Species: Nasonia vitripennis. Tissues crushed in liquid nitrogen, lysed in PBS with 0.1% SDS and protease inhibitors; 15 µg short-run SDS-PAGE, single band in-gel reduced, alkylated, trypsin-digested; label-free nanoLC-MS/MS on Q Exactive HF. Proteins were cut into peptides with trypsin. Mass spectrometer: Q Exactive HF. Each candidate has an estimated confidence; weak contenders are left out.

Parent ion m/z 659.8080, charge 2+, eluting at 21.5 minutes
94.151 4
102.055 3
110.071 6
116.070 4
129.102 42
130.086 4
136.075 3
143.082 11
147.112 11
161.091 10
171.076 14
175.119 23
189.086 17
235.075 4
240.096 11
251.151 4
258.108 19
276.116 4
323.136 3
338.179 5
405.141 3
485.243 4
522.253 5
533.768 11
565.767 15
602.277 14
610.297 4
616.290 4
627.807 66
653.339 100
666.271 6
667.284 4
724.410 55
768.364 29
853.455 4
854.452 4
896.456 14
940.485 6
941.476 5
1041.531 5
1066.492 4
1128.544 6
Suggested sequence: STSM[Oxidation]KDPAFYR
Est. probability: 99%
Modifications: oxidation on M4 | Calculated mass: 1317.6023 Da | Precursor error: -0.7 ppm | Share of listed intensity explained: 65% | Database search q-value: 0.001 | Residues the ladder does not order: P7-A8
Fragment matches: {"175.119": "y1", "338.179": "y2", "485.243": "y3", "653.339": "y5", "768.364": "y6", "896.456": "y7", "522.253": "y8^2", "565.767": "y9^2", "616.290": "y10^2", "189.086": "b2", "276.116": "b3", "666.271": "b6", "533.768": "y9-64^2", "171.076": "b2-18", "258.108": "b3-18", "405.141": "b4-18", "602.277": "b6-64", "161.091": "a2", "627.807": "p-64^2", "235.075": "SM[Oxidation] internal", "136.075": "immonium Y"}